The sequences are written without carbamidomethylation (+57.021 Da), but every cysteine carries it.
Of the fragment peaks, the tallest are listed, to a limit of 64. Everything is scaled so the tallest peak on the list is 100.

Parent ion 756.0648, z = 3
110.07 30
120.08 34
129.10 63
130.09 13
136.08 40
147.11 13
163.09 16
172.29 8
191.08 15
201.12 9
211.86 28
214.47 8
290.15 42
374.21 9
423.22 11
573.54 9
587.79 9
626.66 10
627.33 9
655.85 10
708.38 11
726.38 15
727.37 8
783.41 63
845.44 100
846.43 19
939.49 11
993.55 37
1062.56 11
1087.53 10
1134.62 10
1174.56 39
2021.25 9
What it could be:
* [Carbamyl]-FVVHTVGPIVSGGQPSKEQEK (high)
Mods: carbamylation on the N-terminus
Chemical formula: C100H160N28O32
Error: -1.2 ppm
Cleavages seen: 11 of 20
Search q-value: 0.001
Taxon: Clostridioides difficile
Measured neutral mass: 2265.173 Da
Peak labels: 110.07 imm(H), 120.08 imm(F), 129.10 y1-18, 130.09 y1-17, 147.11 y1, 163.09 a1, 191.08 b1, 201.12 int(TV), 290.15 b2, 423.22 y7^2+, 587.79 y11^2+, 626.66 y18^3+, 627.33 b5, 708.38 b6-18, 726.38 b6, 783.41 b7, 845.44 y7, 939.49 y18^2+, 993.55 b9, 1087.53 y10, 1174.56 y11

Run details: Sample from Clostridioides difficile 630. Sample details: strain: 630; material: spores; extract: total spore proteins, urea 8 M. Protease for the digest: trypsin. Instrument: Q Exactive HF (fragmentation by HCD).